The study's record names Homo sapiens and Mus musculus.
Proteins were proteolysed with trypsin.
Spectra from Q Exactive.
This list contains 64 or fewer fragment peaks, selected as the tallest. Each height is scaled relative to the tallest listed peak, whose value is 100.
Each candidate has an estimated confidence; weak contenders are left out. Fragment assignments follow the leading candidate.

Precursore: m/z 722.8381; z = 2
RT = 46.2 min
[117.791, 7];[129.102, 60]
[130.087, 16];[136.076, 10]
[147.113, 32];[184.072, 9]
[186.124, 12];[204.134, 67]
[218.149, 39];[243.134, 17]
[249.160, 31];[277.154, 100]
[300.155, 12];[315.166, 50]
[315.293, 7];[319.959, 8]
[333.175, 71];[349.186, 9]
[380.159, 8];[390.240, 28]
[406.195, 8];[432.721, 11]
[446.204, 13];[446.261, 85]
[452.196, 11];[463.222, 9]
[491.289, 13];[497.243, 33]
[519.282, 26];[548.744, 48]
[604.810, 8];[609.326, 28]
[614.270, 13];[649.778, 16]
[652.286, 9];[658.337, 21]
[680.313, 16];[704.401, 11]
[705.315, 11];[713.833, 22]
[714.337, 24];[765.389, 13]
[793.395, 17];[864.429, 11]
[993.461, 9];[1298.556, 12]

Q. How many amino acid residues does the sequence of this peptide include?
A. Residues: 12.

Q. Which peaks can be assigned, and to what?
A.
y1 +K	147.113
y2 +A	218.149
y3 +M	349.186
y4 +C	452.196
y6 +AE	652.286
b5	680.313
b6 +I	793.395
b7 +A	864.429
b7^2	432.721
b8 +E	993.461
b8^2	497.243
b9^2 +C	548.744
b10^2 +M	614.270
b11 +A	1298.556
b11^2	649.778
y1-H2O	129.102
y1-NH3	130.087
parent-H2O^2	713.833
parent-NH3^2	714.337

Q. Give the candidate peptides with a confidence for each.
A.
* EREQHIAECMAK, 0.95

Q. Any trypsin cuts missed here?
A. 1: after R2.

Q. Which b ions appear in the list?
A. b5, b6, b7, b8, b9, b10 and b11.

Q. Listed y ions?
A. y1, y2, y3, y4 and y6.